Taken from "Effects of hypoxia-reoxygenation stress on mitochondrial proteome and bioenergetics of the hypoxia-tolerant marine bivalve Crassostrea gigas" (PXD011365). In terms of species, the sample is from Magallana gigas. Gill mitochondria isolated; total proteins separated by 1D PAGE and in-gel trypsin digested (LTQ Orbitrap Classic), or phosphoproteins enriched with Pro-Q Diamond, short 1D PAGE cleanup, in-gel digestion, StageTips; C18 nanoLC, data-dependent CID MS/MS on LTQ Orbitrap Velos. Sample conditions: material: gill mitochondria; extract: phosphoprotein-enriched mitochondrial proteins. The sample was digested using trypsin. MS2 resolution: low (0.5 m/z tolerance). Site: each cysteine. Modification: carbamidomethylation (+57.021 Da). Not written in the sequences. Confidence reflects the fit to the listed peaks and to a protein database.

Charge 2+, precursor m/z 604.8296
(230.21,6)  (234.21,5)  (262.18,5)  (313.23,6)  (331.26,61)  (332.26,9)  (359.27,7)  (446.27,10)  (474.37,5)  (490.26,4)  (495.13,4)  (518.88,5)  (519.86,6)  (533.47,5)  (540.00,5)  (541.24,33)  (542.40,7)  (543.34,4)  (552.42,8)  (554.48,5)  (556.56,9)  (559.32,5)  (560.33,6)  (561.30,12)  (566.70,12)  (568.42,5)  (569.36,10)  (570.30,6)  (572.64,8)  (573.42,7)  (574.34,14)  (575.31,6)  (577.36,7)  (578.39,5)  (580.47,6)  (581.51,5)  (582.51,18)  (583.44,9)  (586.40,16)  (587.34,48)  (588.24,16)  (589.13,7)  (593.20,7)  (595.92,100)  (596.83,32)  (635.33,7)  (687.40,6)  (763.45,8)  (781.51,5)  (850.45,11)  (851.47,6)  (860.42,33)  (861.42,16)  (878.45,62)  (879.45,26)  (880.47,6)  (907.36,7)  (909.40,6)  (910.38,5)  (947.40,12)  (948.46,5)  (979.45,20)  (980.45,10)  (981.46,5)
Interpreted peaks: y2 (234.21) | y4 (446.27) | y5 (574.34) | y6 (687.40) | y7 (850.45) | y8 (979.45) | y8++ (490.26) | b2 (230.21) | b3 (359.27) | b5 (635.33) | b6 (763.45) | b7 (878.45) | y3-H2O (313.23) | b7-H2O (860.42) | y3 or a3 (331.26) | precursor-H2O++ (595.92) | y5 isotope (575.31) | y7 isotope (851.47) | b7 isotope (879.45) | y8 isotope (980.45)
Candidates, best first:
  TKEYLKDPSK (confidence 99%)
PTMs: none
Elemental formula: C54H89N13O18
Monoisotopic mass: 1207.6449 Da
Error: -0.2 ppm
Intensity explained: 49%
Bond coverage: 7 of 9
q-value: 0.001
Order taken from the database: T1-K2, S9-K10